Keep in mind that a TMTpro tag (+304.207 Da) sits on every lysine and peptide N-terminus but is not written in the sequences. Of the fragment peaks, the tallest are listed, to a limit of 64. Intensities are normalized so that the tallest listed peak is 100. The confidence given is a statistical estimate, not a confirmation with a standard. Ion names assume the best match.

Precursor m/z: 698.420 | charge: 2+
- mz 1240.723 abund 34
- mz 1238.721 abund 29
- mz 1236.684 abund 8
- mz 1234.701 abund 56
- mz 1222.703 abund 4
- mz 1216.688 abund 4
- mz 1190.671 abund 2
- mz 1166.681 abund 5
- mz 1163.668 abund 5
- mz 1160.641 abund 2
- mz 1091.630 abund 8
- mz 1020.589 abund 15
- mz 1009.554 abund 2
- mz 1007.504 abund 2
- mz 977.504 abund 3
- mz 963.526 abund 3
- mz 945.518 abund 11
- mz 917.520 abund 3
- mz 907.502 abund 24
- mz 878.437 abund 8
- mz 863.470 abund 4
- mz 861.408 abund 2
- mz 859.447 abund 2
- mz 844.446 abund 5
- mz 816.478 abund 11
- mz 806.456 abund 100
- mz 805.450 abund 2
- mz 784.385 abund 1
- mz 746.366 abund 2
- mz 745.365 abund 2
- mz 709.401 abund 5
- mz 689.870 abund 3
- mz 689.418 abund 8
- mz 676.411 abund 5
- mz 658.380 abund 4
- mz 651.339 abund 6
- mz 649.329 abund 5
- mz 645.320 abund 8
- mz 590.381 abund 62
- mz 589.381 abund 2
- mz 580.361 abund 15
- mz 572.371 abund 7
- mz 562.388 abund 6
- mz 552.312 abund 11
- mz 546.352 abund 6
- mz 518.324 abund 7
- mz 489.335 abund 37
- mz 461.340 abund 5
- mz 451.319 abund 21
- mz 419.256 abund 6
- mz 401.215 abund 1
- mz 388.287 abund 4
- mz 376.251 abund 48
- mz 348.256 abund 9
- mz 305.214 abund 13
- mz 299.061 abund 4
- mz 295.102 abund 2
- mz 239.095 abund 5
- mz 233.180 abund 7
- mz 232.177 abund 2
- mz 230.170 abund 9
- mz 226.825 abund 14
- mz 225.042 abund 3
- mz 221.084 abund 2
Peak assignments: tag ion at 305.214, a1 at 348.256, b1 at 376.251, y1 at 451.319, a2 at 461.340, b2 at 489.335, a3 at 562.388, b3-H2O at 572.371, y2 at 580.361, b3 at 590.381, p-H2O++ at 689.418, y3 at 709.401, y4 at 806.456, b5 at 816.478, y5 at 907.502, a6 at 917.520, b6 at 945.518, y6 at 1020.589
Candidate: ALTPEEK (prob. 99%)
Intensity explained: 57%
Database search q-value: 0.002
Protein: Uncharacterized protein (Bd2738, Q6MJN4)
Position in protein: 144-150
Taxon: Bdellovibrio bacteriovorus
Precursor neutral mass: 1394.825 Da
Residues whose order the peaks leave open: none
Further peaks fit a co-eluting peptide: NVPGGDYTIR [z=2] - b2 at 518.324, y4 at 552.312, b6 at 844.446, y8 at 878.437, y9 at 977.504, b7 at 1007.504

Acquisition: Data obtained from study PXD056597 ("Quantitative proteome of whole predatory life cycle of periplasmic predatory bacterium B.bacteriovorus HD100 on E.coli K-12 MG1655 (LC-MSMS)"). The sample comes from Bdellovibrio bacteriovorus HD100. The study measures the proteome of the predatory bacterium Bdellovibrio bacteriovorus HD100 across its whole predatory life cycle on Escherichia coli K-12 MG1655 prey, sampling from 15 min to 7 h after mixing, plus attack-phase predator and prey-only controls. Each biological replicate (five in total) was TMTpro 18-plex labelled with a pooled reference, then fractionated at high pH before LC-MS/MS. Digestion protease: trypsin. The data come from Orbitrap Fusion Lumos.